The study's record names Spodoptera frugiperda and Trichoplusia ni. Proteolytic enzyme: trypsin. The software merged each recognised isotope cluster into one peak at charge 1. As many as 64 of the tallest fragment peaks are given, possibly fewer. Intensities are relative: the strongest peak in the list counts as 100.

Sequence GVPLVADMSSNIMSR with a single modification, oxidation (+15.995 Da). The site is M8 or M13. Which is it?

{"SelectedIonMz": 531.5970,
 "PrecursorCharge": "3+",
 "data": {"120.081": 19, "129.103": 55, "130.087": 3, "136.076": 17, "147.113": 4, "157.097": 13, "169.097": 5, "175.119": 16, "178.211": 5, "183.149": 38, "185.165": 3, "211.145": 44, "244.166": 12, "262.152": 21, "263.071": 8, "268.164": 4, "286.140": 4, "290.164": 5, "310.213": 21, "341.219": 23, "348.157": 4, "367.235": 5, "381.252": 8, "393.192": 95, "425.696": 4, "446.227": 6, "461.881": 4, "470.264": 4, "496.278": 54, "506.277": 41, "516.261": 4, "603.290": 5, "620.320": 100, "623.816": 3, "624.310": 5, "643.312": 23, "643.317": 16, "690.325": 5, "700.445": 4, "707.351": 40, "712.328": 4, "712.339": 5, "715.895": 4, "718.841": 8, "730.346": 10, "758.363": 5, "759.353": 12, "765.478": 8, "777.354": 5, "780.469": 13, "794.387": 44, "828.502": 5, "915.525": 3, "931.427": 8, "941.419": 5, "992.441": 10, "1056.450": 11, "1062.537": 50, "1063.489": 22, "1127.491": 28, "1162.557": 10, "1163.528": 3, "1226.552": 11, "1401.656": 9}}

It is on M8, making the peptide GVPLVADM[+15.9949]SSNIMSR. Modification at M8 explains y3+ at 393.192, y5+ at 620.320 and y7+ at 794.387; modification at M13 does not.

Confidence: 99%
Explained peaks: 129.103 [a2+] | 157.097 [b2+] | 175.119 [y1+] | 183.149 [int PL-CO] | 211.145 [int PL] | 262.152 [y2+] | 263.071 [int DM[+15.9949]] | 286.140 [int VAD] | 310.213 [int VPL] | 367.235 [b4+] | 381.252 [int PLVA] | 393.192 [y3+] | 496.278 [int PLVAD] | 506.277 [y4+] | 603.290 [y5-NH3+] | 620.320 [y5+] | 643.312 [int PLVADM[+15.9949]] | 690.325 [y6-NH3+] | 707.351 [y6+] | 777.354 [y7-NH3+] | 794.387 [y7+] | 941.419 [y8+] | 1056.450 [y9+] | 1063.489 [y10-CH4SO+] | 1127.491 [y10+] | 1162.557 [y11-CH4SO+] | 1226.552 [y11+]